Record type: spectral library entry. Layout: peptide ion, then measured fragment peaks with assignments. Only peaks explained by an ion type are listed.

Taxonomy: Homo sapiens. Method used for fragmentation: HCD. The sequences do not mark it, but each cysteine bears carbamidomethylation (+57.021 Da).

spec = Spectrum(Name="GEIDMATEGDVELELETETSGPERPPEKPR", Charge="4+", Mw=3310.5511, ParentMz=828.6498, mz_values=np.array([1348.165, 1297.645, 1233.122, 1229.503, 1204.612, 1147.089, 1118.476, 1097.558, 1088.552, 1033.037, 1024.027, 976.493, 967.486, 911.973, 902.966, 899.114, 855.430, 846.425, 790.908, 740.385, 723.419, 718.307, 675.862, 625.342, 617.261, 581.823, 553.311, 546.223, 440.268, 419.161, 415.184, 403.147, 400.268, 318.112, 302.101, 300.157, 247.076, 243.135, 231.099, 229.119, 225.125, 219.081, 215.140, 203.104, 187.072, 159.077]), intensity_values=np.array([76, 117, 361, 51, 99, 154, 47, 494, 111, 524, 54, 583, 176, 721, 80, 48, 884, 181, 999, 437, 127, 53, 677, 282, 149, 399, 136, 98, 61, 49, 162, 85, 132, 99, 76, 126, 107, 180, 108, 129, 47, 78, 105, 67, 324, 137]), ion=["y24++", "y23++", "y22++", "b12-H2O", "y21++", "y20++", "b11", "y19++", "y19-H2O++", "y18++", "y18-H2O++", "y17++", "y17-H2O++", "y16++", "y16-H2O++", "y24+++", "y15++", "y15-H2O++", "y14++", "y13++", "y6", "b7", "y12++", "y11++", "b6", "y10++", "y9++", "b5", "y7++", "internal DMAT", "b4", "internal TEGD", "y3", "internal DMA", "internal EGD", "b3", "internal DM", "internal EI", "internal TE", "internal ID", "internal EI-H2O", "internal DM-CO", "internal EI-CO", "internal TE-CO", "b2", "a2"])
Confidence in the match: confident

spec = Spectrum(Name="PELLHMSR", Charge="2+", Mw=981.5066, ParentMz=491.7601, mz_values=np.array([885.462, 867.442, 756.415, 643.334, 590.330, 562.335, 530.249, 453.269, 443.734, 443.234, 425.275, 393.189, 364.233, 340.186, 322.170, 269.107, 265.628, 262.151, 251.150, 243.133, 227.175, 227.102, 215.139, 199.178, 199.108, 175.118, 110.071]), intensity_values=np.array([451, 57, 815, 723, 138, 72, 817, 50, 50, 46, 34, 287, 74, 513, 60, 49, 127, 73, 148, 55, 41, 999, 129, 111, 689, 151, 170]), ion=["y7", "y7-H2O", "y6", "y5", "b5", "a5", "y4", "b4", "y7++ iso1", "y7++", "a4", "y3", "internal LLH", "b3", "y5++", "internal HM", "y4++", "y2", "internal LH", "internal EL", "internal LL", "b2", "internal EL-CO", "internal LL-CO", "a2", "y1", "imm. H"])
Confidence in the match: confident

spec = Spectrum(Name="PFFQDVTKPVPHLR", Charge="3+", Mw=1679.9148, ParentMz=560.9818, mz_values=np.array([947.578, 846.539, 792.944, 792.438, 718.906, 718.437, 635.283, 621.384, 522.316, 505.289, 392.200, 391.161, 343.161, 276.133, 261.661, 245.129, 244.093, 235.119, 230.151, 217.134, 216.098, 201.123, 197.128, 175.119, 169.134, 120.082, 110.072]), intensity_values=np.array([133, 71, 249, 203, 202, 999, 173, 48, 630, 36, 36, 153, 43, 41, 120, 219, 49, 63, 104, 423, 35, 43, 29, 136, 111, 183, 60]), ion=["y8", "y7", "y13++ iso1", "y13++", "y12++", "y6", "b5", "y5", "y4", "y4-NH3", "b3", "internal FQD", "internal QDV", "internal FQ", "y4++", "b2", "internal QD", "internal PH", "internal TK", "a2", "internal QD-CO", "internal VT", "internal PV", "y1", "internal PV-CO", "imm. F", "imm. H"])
Confidence in the match: confident

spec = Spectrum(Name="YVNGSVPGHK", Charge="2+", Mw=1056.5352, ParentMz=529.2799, mz_values=np.array([894.480, 795.416, 778.387, 777.406, 681.374, 624.354, 537.321, 447.749, 438.248, 420.238, 398.213, 377.187, 341.195, 292.143, 284.174, 266.164, 263.141, 259.107, 241.095, 235.146, 214.121, 172.073, 147.114, 136.077, 130.087, 129.103, 110.072]), intensity_values=np.array([84, 796, 170, 72, 203, 64, 51, 23, 773, 77, 58, 32, 20, 53, 65, 34, 245, 13, 22, 999, 18, 17, 28, 781, 12, 67, 92]), ion=["y9", "y8", "y8-NH3", "y8-H2O", "y7", "y6", "y5", "y9++", "y4", "y4-H2O", "y8++", "b3", "y3", "internal PGH", "y2", "y2-H2O", "b2", "internal NGS", "internal NGS-H2O", "a2", "internal VN", "internal NG", "y1", "imm. Y", "y1-NH3", "y1-H2O", "imm. H"])
Confidence in the match: confident